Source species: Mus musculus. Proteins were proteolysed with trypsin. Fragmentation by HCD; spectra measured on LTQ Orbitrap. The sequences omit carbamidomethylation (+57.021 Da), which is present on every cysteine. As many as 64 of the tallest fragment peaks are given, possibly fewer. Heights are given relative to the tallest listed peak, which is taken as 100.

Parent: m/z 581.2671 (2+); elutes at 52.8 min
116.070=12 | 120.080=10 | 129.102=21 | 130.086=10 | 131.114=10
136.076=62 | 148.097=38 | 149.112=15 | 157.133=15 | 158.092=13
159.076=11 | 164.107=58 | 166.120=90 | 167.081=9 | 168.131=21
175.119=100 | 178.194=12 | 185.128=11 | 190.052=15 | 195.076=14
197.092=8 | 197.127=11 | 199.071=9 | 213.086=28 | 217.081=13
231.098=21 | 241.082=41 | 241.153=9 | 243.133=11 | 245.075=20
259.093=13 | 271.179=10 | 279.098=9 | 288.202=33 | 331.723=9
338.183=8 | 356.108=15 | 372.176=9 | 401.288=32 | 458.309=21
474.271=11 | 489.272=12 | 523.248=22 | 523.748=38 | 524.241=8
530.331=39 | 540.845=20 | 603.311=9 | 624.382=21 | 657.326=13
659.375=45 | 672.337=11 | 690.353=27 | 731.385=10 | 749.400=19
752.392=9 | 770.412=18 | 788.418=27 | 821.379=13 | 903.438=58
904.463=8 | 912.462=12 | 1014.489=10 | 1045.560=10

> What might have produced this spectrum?
1. EEDEEELLR | near certain

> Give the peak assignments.
y1-NH3 (158.092) | y1 (175.119) | a2 (231.098) | b2-H2O (241.082) | b2 (259.093) | y2-NH3 (271.179) | y2 (288.202) | b3-H2O (356.108) | internal EEL (372.176) | y3 (401.288) | y4 (530.331) | y5 (659.375) | y6-H2O (770.412) | y6 (788.418) | y7 (903.438)

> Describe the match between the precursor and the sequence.
The calculated m/z equals 581.2671; accordingly, the error equals -0.1 ppm.

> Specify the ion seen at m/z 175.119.
Ion y1 is the peak at m/z 175.119: the last residue (R), charge 1+.

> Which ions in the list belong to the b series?
b2.

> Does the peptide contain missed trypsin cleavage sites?
There are none.